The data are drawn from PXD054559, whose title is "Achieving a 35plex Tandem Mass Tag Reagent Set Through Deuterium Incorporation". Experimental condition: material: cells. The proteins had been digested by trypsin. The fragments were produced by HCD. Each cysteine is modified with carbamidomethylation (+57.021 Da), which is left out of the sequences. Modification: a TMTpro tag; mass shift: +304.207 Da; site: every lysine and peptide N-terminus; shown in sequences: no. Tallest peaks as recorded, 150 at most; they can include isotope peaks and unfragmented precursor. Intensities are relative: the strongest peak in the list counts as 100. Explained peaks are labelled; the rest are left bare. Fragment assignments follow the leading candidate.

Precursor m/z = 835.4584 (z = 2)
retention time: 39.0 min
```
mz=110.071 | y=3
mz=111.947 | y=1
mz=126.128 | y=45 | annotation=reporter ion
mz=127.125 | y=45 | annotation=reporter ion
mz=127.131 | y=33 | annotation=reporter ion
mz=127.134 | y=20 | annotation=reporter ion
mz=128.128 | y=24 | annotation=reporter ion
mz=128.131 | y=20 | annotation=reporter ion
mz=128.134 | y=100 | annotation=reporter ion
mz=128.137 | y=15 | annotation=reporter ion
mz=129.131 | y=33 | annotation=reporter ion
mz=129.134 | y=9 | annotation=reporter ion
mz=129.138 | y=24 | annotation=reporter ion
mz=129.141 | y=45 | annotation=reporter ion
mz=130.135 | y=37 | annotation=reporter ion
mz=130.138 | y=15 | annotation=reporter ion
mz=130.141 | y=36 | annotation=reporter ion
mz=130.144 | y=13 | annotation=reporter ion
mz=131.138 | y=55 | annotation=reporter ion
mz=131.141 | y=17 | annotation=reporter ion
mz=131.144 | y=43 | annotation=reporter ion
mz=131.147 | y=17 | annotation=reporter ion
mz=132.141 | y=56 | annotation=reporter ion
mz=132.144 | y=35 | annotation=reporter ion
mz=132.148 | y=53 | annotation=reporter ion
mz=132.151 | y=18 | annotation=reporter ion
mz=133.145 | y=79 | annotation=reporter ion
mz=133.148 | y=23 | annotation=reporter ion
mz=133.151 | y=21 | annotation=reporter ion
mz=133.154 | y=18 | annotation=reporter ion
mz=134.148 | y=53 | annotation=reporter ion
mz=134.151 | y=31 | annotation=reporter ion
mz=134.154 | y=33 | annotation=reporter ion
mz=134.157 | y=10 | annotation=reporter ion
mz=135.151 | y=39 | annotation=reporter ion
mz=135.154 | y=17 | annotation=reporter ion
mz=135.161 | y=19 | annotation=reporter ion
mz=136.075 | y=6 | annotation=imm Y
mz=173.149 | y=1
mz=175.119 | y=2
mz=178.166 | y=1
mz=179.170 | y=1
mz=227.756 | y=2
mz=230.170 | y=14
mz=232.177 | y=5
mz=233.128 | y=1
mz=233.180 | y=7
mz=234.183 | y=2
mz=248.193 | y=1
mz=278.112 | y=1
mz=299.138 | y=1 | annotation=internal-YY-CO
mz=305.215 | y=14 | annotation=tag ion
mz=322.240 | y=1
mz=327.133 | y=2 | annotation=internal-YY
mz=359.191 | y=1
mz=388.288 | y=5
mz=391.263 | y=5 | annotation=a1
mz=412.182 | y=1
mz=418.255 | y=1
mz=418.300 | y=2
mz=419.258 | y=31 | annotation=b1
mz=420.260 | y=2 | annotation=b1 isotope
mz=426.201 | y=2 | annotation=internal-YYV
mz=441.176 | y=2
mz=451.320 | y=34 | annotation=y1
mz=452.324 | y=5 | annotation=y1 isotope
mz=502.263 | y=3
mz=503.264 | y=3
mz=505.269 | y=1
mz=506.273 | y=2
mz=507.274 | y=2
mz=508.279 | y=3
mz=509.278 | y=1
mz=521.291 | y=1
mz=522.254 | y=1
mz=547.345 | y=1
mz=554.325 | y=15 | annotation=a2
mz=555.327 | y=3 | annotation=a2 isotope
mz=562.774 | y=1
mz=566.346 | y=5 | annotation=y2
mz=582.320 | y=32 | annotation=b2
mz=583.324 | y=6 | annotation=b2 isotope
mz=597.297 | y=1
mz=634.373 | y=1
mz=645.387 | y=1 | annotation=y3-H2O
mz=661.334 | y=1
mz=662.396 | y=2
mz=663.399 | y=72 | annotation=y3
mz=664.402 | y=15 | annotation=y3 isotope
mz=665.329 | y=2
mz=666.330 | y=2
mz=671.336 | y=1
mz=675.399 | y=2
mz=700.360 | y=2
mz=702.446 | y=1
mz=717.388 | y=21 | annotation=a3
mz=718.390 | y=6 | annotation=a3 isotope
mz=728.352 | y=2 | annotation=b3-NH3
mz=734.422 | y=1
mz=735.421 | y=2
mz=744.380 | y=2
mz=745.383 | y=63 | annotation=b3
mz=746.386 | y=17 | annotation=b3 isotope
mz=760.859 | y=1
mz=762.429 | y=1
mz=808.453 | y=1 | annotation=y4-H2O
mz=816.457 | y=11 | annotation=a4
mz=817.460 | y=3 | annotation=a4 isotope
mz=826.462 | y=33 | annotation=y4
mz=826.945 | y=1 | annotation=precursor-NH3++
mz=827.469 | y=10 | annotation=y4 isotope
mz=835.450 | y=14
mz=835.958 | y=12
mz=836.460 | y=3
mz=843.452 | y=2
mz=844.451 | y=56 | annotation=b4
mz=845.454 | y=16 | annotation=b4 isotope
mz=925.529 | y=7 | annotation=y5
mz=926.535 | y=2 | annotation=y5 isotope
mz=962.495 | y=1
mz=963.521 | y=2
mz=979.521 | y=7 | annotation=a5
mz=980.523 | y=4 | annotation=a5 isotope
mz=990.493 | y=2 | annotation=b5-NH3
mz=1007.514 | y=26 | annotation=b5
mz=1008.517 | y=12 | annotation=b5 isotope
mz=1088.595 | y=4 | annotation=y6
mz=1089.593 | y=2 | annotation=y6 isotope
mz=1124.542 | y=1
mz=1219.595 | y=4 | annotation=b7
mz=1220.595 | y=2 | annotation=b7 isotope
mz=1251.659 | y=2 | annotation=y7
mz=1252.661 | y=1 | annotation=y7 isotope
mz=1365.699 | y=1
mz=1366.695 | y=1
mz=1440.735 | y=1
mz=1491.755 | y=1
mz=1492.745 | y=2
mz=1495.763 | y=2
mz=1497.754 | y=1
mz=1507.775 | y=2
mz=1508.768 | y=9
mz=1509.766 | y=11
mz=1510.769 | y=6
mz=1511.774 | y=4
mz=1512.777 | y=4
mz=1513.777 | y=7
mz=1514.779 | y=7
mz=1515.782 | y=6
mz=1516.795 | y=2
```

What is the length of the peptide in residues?
Residues: 8.

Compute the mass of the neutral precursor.
The expression (m/z − 1.00728) × 2 evaluates to 1668.902 Da.

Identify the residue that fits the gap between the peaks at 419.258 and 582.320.
The match is tyrosine (Y): gap 163.062, residue mass 163.063.

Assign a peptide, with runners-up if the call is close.
NYYVYPDK
ID confidence: 0.99

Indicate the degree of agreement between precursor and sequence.
Expected m/z 835.4577; deviation +0.8 ppm.

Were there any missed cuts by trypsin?
None were missed.

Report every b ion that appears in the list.
b1, b2, b3, b4, b5 and b7.

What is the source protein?
Histone acetyltransferase type B catalytic subunit (HAT1, O14929), residues 226 to 233.